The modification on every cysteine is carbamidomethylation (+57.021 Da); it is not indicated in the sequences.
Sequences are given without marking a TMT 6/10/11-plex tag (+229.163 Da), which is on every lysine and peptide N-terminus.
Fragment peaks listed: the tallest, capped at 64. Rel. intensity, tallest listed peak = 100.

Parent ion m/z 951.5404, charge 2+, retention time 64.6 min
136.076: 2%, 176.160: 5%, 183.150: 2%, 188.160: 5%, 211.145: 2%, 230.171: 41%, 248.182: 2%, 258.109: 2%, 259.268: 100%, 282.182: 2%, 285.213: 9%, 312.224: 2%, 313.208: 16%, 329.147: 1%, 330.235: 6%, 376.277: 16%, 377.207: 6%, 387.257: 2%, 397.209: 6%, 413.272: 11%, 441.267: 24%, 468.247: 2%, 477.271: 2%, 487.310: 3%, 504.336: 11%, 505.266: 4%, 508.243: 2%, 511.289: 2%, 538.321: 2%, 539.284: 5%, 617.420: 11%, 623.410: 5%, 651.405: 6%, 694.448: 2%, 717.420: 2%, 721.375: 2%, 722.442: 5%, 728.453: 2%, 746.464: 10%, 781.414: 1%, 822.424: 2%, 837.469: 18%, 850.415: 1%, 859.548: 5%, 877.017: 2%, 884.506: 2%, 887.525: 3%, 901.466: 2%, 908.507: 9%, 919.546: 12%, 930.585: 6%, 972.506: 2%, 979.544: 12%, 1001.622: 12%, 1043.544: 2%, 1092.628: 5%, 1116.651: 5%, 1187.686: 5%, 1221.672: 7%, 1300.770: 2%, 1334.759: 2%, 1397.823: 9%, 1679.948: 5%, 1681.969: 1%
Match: M[Oxidation]QPLADAAIELQK
Posterior probability: 0.99
Mods: oxidation on M1
Elemental formula: C78[13C]8H146N18[15N]2O25S
Theoretical neutral mass: 1901.0698 Da
Precursor error: -1.9 ppm
Share of listed intensity explained: 59%
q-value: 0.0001
Source protein: Valine--tRNA ligase (valS, Q05873)
Taxon: Bacillus subtilis
Explained peaks:
| m/z | ion |
|---|---|
| 230.171 | cleaved tag |
| 258.109 | ADA internal |
| 282.182 | PLA internal |
| 329.147 | ADAA internal |
| 376.277 | y1 |
| 377.207 | b1 |
| 397.209 | PLAD internal |
| 441.267 | b2-CH4SO |
| 468.247 | PLADA internal |
| 477.271 | a2 |
| 487.310 | y2-NH3 |
| 504.336 | y2 |
| 505.266 | b2 |
| 538.321 | b3-CH4SO |
| 539.284 | PLADAA internal |
| 617.420 | y3 |
| 651.405 | b4-CH4SO |
| 722.442 | b5-CH4SO |
| 728.453 | y4-H2O |
| 746.464 | y4 |
| 837.469 | b6-CH4SO |
| 859.548 | y5 |
| 901.466 | b6 |
| 908.507 | b7-CH4SO |
| 919.546 | precursor-CH4SO++ |
| 930.585 | y6 |
| 972.506 | b7 |
| 979.544 | b8-CH4SO |
| 1001.622 | y7 |
| 1043.544 | b8 |
| 1092.628 | b9-CH4SO |
| 1116.651 | y8 |
| 1187.686 | y9 |
| 1221.672 | b10-CH4SO |
| 1300.770 | y10 |
| 1334.759 | b11-CH4SO |
| 1397.823 | y11 |

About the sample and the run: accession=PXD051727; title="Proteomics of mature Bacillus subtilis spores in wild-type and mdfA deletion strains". Source organism: Bacillus subtilis PY79. The sample: strain: PY79; material: mature spores; extract: high pH reversed-phase peptide fraction; fraction: 4. The peptides result from digestion with trypsin. Source instrument: Orbitrap Fusion.